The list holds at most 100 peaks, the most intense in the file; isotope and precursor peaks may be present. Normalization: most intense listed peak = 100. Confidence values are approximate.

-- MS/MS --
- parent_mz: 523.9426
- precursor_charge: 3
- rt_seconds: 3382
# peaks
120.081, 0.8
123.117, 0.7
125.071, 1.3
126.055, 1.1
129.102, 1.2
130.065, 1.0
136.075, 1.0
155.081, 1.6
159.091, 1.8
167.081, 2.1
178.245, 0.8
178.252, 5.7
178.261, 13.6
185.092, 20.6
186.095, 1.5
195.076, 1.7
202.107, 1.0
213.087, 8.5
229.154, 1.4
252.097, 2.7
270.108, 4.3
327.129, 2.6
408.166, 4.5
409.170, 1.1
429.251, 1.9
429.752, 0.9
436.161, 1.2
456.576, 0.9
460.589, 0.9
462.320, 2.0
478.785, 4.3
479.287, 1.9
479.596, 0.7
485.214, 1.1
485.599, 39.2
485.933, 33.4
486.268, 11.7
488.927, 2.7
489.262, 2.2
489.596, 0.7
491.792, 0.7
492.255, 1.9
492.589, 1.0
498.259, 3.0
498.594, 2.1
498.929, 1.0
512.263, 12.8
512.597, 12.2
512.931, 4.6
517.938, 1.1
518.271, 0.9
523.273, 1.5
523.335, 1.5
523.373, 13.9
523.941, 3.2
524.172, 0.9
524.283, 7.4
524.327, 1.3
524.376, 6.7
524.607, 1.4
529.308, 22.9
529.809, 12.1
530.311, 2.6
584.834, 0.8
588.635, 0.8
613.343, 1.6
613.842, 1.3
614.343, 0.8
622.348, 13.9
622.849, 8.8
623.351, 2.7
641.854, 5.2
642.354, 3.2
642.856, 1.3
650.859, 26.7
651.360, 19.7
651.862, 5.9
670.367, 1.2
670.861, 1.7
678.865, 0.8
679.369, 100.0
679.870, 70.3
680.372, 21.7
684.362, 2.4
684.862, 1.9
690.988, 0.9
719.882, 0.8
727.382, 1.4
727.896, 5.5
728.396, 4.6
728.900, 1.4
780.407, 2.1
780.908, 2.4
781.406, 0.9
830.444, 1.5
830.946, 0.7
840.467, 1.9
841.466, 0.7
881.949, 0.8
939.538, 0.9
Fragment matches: y7++ (429.25); y8++ +V (478.79); y9++ +T (529.31); y10++ +W (622.35); y11++ +G (650.86); y12++ +G (679.37); y13++ +P (727.90); y13+++ (485.60); b2 +DP (213.09); b3 +G (270.11); b4 +G (327.13); y6-NH3 (727.38); y7-NH3 (840.47); y8-NH3 (939.54); y10-H2O++ (613.34); y11-H2O++ (641.85); y12-H2O++ (670.37); y12-NH3++ (670.86); b2-H2O (195.08); b3-H2O (252.10); a2 (185.09); precursor-H2O+++ (517.94); precursor+++ (523.94); int. PG (155.08); imm. W (159.09); a2 iso1 (186.10); y7++ iso1 (429.75); y8++ iso1 (479.29); y13+++ iso1 (485.93); y13+++ iso2 (486.27); precursor-H2O+++ iso1 (518.27); y9++ iso1 (529.81); y9++ iso2 (530.31); y10-H2O++ iso1 (613.84); y10-H2O++ iso2 (614.34); y10++ iso1 (622.85); y10++ iso2 (623.35); y11-H2O++ iso1 (642.35); y11-H2O++ iso2 (642.86); y11++ iso1 (651.36); y11++ iso2 (651.86); y12++ iso1 (679.87); y12++ iso2 (680.37); y13++ iso1 (728.40); y13++ iso2 (728.90); y7-NH3 iso1 (841.47)
Proposed sequence: DPGGWTVIQRRLDG (0.99)
Molecular formula: C68H108N22O21
Theoretical neutral mass: 1568.8059 Da
Share of listed intensity explained: 78%
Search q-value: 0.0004
Protein's organism: Homo sapiens
Residues whose order the peaks leave open: I8-G14

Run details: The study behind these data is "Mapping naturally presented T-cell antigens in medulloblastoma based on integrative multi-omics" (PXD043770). organism=Homo sapiens. The peptides were measured without protease digestion. Fragmentation by HCD; spectra measured on Orbitrap Fusion Lumos.